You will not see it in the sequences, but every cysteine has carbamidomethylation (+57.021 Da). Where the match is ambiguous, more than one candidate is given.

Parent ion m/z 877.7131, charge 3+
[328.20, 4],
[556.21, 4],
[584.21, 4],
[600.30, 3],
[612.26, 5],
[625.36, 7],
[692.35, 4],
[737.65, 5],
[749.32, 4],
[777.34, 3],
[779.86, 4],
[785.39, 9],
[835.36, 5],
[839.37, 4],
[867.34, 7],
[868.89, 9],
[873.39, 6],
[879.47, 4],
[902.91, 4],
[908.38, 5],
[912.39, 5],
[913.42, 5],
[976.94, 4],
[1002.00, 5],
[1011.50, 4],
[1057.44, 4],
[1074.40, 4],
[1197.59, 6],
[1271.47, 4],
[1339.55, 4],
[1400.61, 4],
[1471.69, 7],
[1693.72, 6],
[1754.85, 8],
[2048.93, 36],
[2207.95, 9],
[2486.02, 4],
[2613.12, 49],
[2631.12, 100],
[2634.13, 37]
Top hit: EFFCPEHSECICHICLVEHK
Certainty: fairly confident
Modified residues: only the fixed ones
Chemical formula: C113H167N31O34S4
Monoisotopic mass: 2630.1175 Da
Mass error: +0.0 ppm
Cleavages seen: 5 of 19
Protein match: E3 ubiquitin/ISG15 ligase TRIM25 (TRIM25, Q14258)
Protein's organism: Homo sapiens
Neutral mass: 2630.117 Da
Fragment ions:
b4 584.21
y5 625.36
y6 785.39
b13 2+ 867.34
y14-NH3 2+ 902.91
y17 2207.95
p 2631.12

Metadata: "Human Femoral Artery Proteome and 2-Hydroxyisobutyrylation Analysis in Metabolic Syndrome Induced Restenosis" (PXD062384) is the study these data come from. Source organism: Homo sapiens. Protease used: trypsin. Instrument used: timsTOF Pro. Fragment m/z values are singly charged equivalents where a charge could be assigned, and as recorded otherwise.